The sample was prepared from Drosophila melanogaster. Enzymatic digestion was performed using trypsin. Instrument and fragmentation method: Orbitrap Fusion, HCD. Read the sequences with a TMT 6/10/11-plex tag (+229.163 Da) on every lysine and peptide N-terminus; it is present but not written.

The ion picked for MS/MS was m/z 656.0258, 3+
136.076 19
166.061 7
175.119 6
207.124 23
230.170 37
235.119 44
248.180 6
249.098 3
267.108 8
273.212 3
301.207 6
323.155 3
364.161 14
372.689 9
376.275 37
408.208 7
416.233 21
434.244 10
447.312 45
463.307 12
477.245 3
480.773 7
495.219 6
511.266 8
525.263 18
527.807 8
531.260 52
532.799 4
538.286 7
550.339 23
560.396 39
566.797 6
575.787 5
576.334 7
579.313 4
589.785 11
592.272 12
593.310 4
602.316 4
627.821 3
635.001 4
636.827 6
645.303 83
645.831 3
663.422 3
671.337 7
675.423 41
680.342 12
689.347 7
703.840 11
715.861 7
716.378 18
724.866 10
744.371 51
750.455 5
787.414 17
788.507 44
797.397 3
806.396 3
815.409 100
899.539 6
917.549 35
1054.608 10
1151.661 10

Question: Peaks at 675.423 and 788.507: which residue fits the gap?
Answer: The residue mass of leucine or isoleucine (L/I) is 113.084, which matches the gap of 113.084.

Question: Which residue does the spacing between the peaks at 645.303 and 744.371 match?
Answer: The match is valine (V): gap 99.068, residue mass 99.068.

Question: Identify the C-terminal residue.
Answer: K = lysine.

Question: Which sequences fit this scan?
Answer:
  ADDNVAPHELDIAK (prob. 99%)

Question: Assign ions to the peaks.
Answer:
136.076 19 ?
166.061 7 ?
175.119 6 ?
207.124 23 int PH-CO
230.170 37 intact tag
235.119 44 int PH
248.180 6 ?
249.098 3 int HE-H2O
267.108 8 int HE
273.212 3 a1
301.207 6 b1
323.155 3 ?
364.161 14 int PHE
372.689 9 ?
376.275 37 y1
408.208 7 ?
416.233 21 b2
434.244 10 ?
447.312 45 y2
463.307 12 ?
477.245 3 int PHEL
480.773 7 ?
495.219 6 int HELD
511.266 8 ?
525.263 18 b8^2
527.807 8 y7^2
531.260 52 b3
532.799 4 ?
538.286 7 ?
550.339 23 ?
560.396 39 y3
566.797 6 ?
575.787 5 ?
576.334 7 y8^2
579.313 4 ?
589.785 11 b9^2
592.272 12 int PHELD
593.310 4 ?
602.316 4 ?
627.821 3 ?
635.001 4 ?
636.827 6 ?
645.303 83 b4
645.831 3 ?
663.422 3 ?
671.337 7 ?
675.423 41 y4
680.342 12 ?
689.347 7 ?
703.840 11 b11^2
715.861 7 ?
716.378 18 a5
724.866 10 ?
744.371 51 b5
750.455 5 ?
787.414 17 a6
788.507 44 y5
797.397 3 b6-H2O
806.396 3 ?
815.409 100 b6
899.539 6 y6-H2O
917.549 35 y6
1054.608 10 y7
1151.661 10 y8

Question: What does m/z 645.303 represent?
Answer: m/z 645.303 is identified as b4, representing the first 4 residues (ADDN), charge 1+.

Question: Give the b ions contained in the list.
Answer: b1, b2, b3, b4, b5, b6, b8, b9 and b11.